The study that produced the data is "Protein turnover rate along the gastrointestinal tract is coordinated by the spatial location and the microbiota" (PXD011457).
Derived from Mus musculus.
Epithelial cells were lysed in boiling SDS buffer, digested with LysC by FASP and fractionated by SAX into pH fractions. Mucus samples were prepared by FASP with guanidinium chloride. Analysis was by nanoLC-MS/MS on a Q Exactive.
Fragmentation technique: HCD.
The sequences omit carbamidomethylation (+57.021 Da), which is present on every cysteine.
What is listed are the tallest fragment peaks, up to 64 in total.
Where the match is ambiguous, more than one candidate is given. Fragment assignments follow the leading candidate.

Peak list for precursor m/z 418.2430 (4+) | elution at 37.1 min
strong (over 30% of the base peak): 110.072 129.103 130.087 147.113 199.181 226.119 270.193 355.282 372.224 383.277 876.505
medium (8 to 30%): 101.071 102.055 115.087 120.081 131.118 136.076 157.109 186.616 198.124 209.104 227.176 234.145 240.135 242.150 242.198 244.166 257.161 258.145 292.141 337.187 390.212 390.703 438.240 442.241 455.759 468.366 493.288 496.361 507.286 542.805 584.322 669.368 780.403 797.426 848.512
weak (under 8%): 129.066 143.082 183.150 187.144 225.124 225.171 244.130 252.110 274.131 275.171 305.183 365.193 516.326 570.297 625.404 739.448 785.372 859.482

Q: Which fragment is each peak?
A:
Q immonium: 101.071
E immonium: 102.055
H immonium: 110.072
y1-H2O: 129.103
y1-NH3: 130.087
y1: 147.113
y3^2+: 186.616
int. PQ-CO: 198.124
int. LI-CO: 199.181
int. HA: 209.104
int. PQ: 226.119
int. LI: 227.176
a2: 242.198
int. NH: 252.110
y2-H2O: 257.161
y2-NH3: 258.145
b2: 270.193
y2: 275.171
a3: 355.282
y3: 372.224
b3: 383.277
a4: 468.366
b4: 496.361
b8^2+: 507.286
b9^2+: 542.805
b10-H2O^2+: 584.322
b5: 625.404
b6: 739.448
a7: 848.512
b7-NH3: 859.482
b7: 876.505

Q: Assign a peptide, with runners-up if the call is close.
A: RLILENHHATIPQK
Match confidence: secure, 99%